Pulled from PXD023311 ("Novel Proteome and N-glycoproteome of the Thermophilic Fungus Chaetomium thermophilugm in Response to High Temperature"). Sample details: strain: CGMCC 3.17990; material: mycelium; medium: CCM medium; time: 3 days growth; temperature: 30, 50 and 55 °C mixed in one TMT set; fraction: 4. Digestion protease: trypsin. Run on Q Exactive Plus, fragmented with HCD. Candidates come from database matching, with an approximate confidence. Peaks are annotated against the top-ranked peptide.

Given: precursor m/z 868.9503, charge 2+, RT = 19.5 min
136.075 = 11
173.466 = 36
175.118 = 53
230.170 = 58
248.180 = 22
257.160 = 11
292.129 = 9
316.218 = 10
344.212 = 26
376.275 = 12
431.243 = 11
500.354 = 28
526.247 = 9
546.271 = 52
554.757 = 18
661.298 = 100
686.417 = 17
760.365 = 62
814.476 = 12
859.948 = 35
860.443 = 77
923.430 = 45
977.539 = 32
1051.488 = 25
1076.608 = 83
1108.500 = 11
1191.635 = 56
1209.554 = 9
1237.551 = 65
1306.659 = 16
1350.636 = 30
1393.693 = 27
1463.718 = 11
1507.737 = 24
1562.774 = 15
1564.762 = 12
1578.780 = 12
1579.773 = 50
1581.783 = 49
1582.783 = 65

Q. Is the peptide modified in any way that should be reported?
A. Yes. To report: a TMT 6/10/11-plex tag on the N-terminus.

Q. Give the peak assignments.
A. y1 at 175.118, y4 at 500.354, y6 at 686.417, y7 at 814.476, y8 at 977.539, y9 at 1076.608, y10 at 1191.635, y11 at 1306.659, y12 at 1393.693, b1 at 344.212, b2 at 431.243, b3 at 546.271, b4 at 661.298, b5 at 760.365, b6 at 923.430, b7 at 1051.488, b8 at 1108.500, b9 at 1237.551, b10 at 1350.636, b11 at 1463.718, b12 at 1562.774, y2-17 at 257.160, a1 at 316.218, a9 at 1209.554, parent-18^2 at 859.948, parent-17^2 at 860.443, int. YQ at 292.129, imm. Y at 136.075, intact tag at 230.170

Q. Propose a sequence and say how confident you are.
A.
#1 (+229.16)-NSDDVYQGEIIVR (99%)